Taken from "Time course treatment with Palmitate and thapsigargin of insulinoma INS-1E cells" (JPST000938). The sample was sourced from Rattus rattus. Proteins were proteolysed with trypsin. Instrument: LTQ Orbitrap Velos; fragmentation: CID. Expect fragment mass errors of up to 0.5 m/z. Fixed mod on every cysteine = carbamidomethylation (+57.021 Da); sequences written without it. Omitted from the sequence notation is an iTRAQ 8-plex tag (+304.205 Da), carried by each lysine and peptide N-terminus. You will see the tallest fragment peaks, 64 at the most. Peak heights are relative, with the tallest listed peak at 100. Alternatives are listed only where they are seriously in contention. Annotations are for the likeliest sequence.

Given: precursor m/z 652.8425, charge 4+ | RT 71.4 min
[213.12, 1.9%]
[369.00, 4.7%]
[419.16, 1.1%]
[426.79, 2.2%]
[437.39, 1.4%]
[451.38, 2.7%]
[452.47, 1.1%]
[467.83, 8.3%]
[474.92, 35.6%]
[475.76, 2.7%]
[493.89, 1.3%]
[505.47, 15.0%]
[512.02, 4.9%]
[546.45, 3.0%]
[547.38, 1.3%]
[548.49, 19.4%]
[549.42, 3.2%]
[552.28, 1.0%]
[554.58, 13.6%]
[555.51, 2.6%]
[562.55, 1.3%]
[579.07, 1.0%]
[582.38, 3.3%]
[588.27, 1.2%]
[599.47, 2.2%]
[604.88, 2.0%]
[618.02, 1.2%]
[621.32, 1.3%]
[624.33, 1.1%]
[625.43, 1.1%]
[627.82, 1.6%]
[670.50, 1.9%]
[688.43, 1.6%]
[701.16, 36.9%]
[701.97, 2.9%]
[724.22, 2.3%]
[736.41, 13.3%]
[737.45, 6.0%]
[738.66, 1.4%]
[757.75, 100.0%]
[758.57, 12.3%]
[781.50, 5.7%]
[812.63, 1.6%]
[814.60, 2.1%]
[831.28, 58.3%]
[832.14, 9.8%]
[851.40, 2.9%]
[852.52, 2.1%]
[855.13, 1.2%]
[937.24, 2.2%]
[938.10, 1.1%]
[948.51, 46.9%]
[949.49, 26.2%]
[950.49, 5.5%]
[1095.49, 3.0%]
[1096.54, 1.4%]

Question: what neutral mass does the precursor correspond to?
2607.341 Da, i.e. (m/z − 1.00728) × 4.

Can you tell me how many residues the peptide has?
17 residues long.

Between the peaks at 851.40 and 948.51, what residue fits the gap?
The residue matching the gap of 97.11 is proline (P), residue mass 97.05.

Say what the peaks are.
736.41 y6; 851.40 y7; 948.51 y8; 474.92 y8^2; 1095.49 y9; 548.49 y9^2; 604.88 y10^2; 512.02 b4^2; 701.16 b7^2; 757.75 b8^2; 831.28 b9^2; 937.24 b11^2; 949.49 y8 M+1; 1096.54 y9 M+1

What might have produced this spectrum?
- KDGLSYQIFPDPSDFDR | confident